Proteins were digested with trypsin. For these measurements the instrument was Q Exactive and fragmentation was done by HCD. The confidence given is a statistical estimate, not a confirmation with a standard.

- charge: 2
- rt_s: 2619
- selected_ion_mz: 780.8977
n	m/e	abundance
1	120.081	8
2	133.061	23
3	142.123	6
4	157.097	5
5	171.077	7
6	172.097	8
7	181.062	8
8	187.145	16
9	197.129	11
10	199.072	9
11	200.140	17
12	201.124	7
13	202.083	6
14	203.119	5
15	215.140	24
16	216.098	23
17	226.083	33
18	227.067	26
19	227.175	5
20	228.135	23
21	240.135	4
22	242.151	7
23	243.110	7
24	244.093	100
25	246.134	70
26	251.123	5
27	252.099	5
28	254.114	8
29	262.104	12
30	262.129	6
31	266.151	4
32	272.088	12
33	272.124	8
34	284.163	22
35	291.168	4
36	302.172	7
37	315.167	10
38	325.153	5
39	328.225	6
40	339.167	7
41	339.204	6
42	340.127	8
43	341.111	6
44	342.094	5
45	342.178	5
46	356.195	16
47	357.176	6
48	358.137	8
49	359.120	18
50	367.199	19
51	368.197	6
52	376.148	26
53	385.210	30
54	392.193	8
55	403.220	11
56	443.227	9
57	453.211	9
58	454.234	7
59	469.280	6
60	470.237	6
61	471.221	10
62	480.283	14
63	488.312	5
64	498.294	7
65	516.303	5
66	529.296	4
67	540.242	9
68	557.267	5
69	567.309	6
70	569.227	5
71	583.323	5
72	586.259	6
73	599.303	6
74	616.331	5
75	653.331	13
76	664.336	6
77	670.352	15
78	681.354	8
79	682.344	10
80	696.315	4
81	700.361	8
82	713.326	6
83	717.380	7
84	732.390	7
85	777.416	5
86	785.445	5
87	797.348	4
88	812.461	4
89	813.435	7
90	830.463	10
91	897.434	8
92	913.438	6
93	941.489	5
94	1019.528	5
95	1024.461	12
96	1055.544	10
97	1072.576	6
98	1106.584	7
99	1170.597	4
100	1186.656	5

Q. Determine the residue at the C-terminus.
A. Asparagine, N.

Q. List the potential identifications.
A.
#1 LTSTISNLQNINEN, probability 99%

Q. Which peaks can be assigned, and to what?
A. 133.061 -> y1, 187.145 -> a2, 197.129 -> b2-H2O, 215.140 -> b2, 244.093 -> y2-H2O, 262.104 -> y2, 284.163 -> b3-H2O, 302.172 -> b3, 315.167 -> ISN internal, 339.167 -> INE-H2O internal, 342.178 -> NIN internal, 356.195 -> NLQ internal, 357.176 -> INE internal, 358.137 -> y3-H2O, 359.120 -> y3-NH3, 376.148 -> y3, 385.210 -> b4-H2O, 403.220 -> b4, 443.227 -> SNLQ internal, 469.280 -> LQNI internal, 470.237 -> NLQN internal, 471.221 -> y4-H2O, 488.312 -> a5, 498.294 -> b5-H2O, 516.303 -> b5, 713.326 -> y6-H2O, 717.380 -> b7, 812.461 -> b8-H2O, 813.435 -> b8-NH3, 830.463 -> b8, 941.489 -> b9-NH3, 1055.544 -> b10-NH3, 1072.576 -> b10

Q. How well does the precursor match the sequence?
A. The calculated m/z equals 780.8968; accordingly, the error equals +1.1 ppm.

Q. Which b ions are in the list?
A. b2, b3, b4, b5, b7, b8 and b10.

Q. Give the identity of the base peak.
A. The peak at m/z 244.093 is assigned to y2-H2O, which represents the last 2 residues (EN), charge 1+ after loss of water.

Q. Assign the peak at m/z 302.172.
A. The signal at m/z 302.172 corresponds to b3, namely the first 3 residues (LTS), charge 1+.